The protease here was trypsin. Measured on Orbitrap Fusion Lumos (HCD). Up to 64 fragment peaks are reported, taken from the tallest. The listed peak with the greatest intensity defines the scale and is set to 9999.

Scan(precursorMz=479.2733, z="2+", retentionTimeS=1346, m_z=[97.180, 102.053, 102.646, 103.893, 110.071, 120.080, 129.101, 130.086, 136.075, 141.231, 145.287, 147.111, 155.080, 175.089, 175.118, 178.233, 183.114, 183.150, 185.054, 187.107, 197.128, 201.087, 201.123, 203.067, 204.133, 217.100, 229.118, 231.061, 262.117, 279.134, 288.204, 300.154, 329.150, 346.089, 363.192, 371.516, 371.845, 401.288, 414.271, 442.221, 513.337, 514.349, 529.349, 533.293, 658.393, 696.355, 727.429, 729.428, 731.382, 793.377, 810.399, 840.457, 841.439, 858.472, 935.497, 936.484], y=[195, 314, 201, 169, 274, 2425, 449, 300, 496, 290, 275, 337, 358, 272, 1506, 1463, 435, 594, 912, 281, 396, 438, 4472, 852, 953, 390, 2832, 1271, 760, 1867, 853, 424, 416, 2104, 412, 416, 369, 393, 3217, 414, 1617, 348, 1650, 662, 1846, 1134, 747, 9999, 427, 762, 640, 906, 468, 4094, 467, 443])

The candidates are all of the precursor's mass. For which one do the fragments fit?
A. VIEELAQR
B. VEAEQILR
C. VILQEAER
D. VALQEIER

VEAEQILR (B). Matches among the b and y ions: 2 for A, 9 for B, 2 for C and 2 for D.

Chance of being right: 99%
Matched peaks: [(729.428, "y6"), (201.123, "a2"), (858.472, "y7"), (229.118, "b2"), (658.393, "y5"), (529.349, "y4"), (175.118, "y1"), (840.457, "y7-H2O"), (288.204, "y2"), (841.439, "y7-NH3"), (201.087, "internal-EA"), (300.154, "b3"), (401.288, "y3")]